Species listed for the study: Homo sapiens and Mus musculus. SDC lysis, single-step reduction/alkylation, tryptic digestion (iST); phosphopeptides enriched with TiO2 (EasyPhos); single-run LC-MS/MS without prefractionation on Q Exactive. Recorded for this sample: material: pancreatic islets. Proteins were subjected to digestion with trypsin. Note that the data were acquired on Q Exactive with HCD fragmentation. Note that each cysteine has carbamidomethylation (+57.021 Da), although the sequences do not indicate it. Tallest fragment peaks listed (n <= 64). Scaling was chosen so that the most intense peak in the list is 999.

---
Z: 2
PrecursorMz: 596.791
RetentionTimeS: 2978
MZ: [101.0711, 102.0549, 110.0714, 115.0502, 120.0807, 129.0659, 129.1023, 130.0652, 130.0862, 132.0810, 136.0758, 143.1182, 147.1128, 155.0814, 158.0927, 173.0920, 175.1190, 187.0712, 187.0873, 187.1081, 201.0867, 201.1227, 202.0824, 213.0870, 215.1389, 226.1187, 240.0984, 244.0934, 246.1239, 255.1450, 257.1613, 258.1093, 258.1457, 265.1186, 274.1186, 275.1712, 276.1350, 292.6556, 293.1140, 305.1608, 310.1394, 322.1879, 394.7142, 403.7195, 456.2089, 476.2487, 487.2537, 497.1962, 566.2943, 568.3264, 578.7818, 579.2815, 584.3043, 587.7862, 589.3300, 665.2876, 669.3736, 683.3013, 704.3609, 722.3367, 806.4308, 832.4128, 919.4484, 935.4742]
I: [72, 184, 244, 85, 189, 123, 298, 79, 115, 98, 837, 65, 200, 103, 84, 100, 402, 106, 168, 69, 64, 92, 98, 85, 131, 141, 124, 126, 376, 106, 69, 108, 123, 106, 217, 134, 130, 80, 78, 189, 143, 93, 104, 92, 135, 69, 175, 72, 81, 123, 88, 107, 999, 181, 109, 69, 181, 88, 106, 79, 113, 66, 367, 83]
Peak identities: 175.1190 -> y1 +R, 322.1879 -> y2 +F, 568.3264 -> y4 +FV, 669.3736 -> y5 +T, 806.4308 -> y6 +H, 403.7195 -> y6²⁺, 935.4742 -> y7 +E, 258.1093 -> b2 +EQ, 158.0927 -> y1-NH3, 305.1608 -> y2-NH3, 394.7142 -> y6-H2O²⁺, 240.0984 -> b2-H2O, 102.0549 -> a1, 587.7862 -> prec-H2O²⁺, 101.0711 -> imm. Q, 110.0714 -> imm. H, 120.0807 -> imm. F
Sequence: EQEHTFVFR 99%
Chemical formula: C54H77N15O16; Intensity explained: 26%; Cleavages seen: 6 of 8; Order taken from the database: E1-Q2, F6-V7